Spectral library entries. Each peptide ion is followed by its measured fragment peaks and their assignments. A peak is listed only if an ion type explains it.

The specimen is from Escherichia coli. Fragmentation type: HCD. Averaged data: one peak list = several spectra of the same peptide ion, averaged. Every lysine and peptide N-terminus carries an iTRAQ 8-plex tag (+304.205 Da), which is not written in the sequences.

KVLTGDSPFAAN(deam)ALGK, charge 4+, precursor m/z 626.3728
906.016 -> I=7.2 "b12²⁺"
812.982 -> I=17.4 "b10²⁺"
807.486 -> I=13.8 "y5"
777.462 -> I=46.9 "b9²⁺"
703.925 -> I=15.6 "b8²⁺"
694.919 -> I=12.4 "b8-H2O²⁺"
692.463 -> I=7.2 "y4"
655.401 -> I=85.3 "b7²⁺"
646.396 -> I=51.9 "b7-H2O²⁺"
621.425 -> I=36.8 "y3"
611.885 -> I=47.9 "b6²⁺"
525.861 -> I=9.3 "b4²⁺"
508.340 -> I=100.0 "y2"
475.333 -> I=17.8 "b3²⁺"
451.318 -> I=85.5 "y1"
418.793 -> I=19.3 "b2²⁺"
369.258 -> I=16.6 "b1²⁺"
305.211 -> I=39.8 "cleaved tag"
290.154 -> I=5.9 "internal FAA"
258.110 -> I=8.5 "internal AAN(deam)"
Probability correct: 0.99

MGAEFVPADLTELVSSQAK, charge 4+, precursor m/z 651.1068
940.488 -> I=14.9 "b6 iso1"
939.497 -> I=26.3 "b6"
923.535 -> I=14.2 "y6"
840.427 -> I=58.2 "b5"
824.485 -> I=30.0 "y5"
812.430 -> I=13.2 "a5"
737.445 -> I=9.4 "y4"
693.355 -> I=85.1 "b4"
633.391 -> I=9.8 "y3-NH3"
627.302 -> I=23.5 "internal PADLTE"
564.315 -> I=20.2 "b3"
522.358 -> I=48.7 "y2"
510.308 -> I=13.9 "y7-NH3²⁺"
493.274 -> I=13.3 "b2"
451.319 -> I=100.0 "y1"
436.252 -> I=14.9 "b1"
397.210 -> I=17.7 "internal PADL"
305.211 -> I=41.9 "cleaved tag"
284.126 -> I=65.1 "internal PAD"
104.054 -> I=25.9 "immonium M"
102.056 -> I=82.9 "immonium E"
101.072 -> I=33.2 "immonium Q"
Probability correct: 0.99

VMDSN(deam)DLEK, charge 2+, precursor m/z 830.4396
1256.607 -> I=12.8 "y8"
1210.545 -> I=5.3 "b8 iso1"
1209.557 -> I=9.0 "b8"
1125.544 -> I=6.3 "y7"
1080.511 -> I=7.0 "b7"
1010.531 -> I=19.6 "y6"
967.436 -> I=23.0 "b6"
923.504 -> I=8.5 "y5"
853.402 -> I=8.7 "b5 iso1"
852.409 -> I=22.2 "b5"
808.469 -> I=25.1 "y4"
737.380 -> I=8.0 "b4"
693.445 -> I=21.4 "y3"
650.349 -> I=43.5 "b3"
580.365 -> I=11.6 "y2"
535.321 -> I=19.9 "b2"
507.327 -> I=2.8 "a2"
451.316 -> I=44.3 "y1"
404.280 -> I=100.0 "b1"
376.286 -> I=15.3 "a1"
305.210 -> I=42.1 "cleaved tag"
104.054 -> I=4.3 "immonium M"
102.056 -> I=2.9 "immonium E"
Probability correct: 0.99

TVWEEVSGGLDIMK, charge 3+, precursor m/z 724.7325
1477.740 -> I=10.8 "b11"
1249.637 -> I=19.2 "b9"
1135.593 -> I=8.5 "b7"
1124.626 -> I=11.0 "y8"
1048.564 -> I=25.3 "b6"
1037.596 -> I=8.1 "y7"
980.570 -> I=7.1 "y6"
949.495 -> I=77.9 "b5"
931.482 -> I=4.3 "b5-H2O"
921.497 -> I=7.0 "a5"
820.452 -> I=44.2 "b4"
810.472 -> I=32.1 "y4"
792.457 -> I=5.7 "y4-H2O"
695.445 -> I=23.5 "y3"
691.407 -> I=34.8 "b3"
663.411 -> I=8.3 "a3"
582.359 -> I=87.7 "y2"
505.328 -> I=67.9 "b2"
487.318 -> I=17.0 "b2-H2O"
477.332 -> I=7.2 "a2"
451.318 -> I=100.0 "y1"
445.174 -> I=8.0 "internal WEE"
406.259 -> I=34.6 "b1"
343.163 -> I=15.2 "internal GGLD"
316.129 -> I=8.5 "internal WE"
315.167 -> I=6.2 "internal SGGL"
305.211 -> I=25.2 "cleaved tag"
286.140 -> I=12.2 "internal GLD"
259.094 -> I=32.3 "internal EE"
241.083 -> I=7.0 "internal EE-H2O"
229.119 -> I=18.2 "internal EV"
228.135 -> I=9.9 "internal GGL"
202.083 -> I=15.8 "internal SGG"
201.125 -> I=24.2 "internal EV-CO"
187.109 -> I=5.3 "internal VS"
171.114 -> I=12.4 "internal GL"
159.092 -> I=30.6 "immonium W"
145.061 -> I=10.8 "internal SG"
143.119 -> I=12.7 "internal GL-CO"
104.054 -> I=12.9 "immonium M"
102.056 -> I=49.5 "immonium E"
Probability correct: 0.99

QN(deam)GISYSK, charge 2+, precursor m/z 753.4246
1073.578 -> I=25.0 "y7"
1055.530 -> I=9.1 "b7"
1037.522 -> I=6.0 "b7-H2O"
968.499 -> I=8.2 "b6"
958.556 -> I=41.3 "y6"
950.480 -> I=6.6 "b6-H2O"
940.517 -> I=4.7 "a6"
805.440 -> I=13.9 "b5"
788.447 -> I=25.9 "y4"
787.430 -> I=12.7 "b5-H2O"
744.913 -> I=8.4 "precursor-NH3²⁺"
744.415 -> I=5.4 "precursor-H2O²⁺"
718.407 -> I=22.8 "b4"
701.416 -> I=12.4 "y3"
690.409 -> I=14.0 "a4"
605.323 -> I=31.6 "b3"
548.299 -> I=100.0 "b2"
538.352 -> I=26.9 "y2"
451.324 -> I=46.3 "y1"
433.272 -> I=86.2 "b1"
405.277 -> I=15.0 "a1"
305.212 -> I=44.4 "cleaved tag"
136.077 -> I=22.1 "immonium Y"
101.072 -> I=8.1 "immonium Q"
Probability correct: 0.99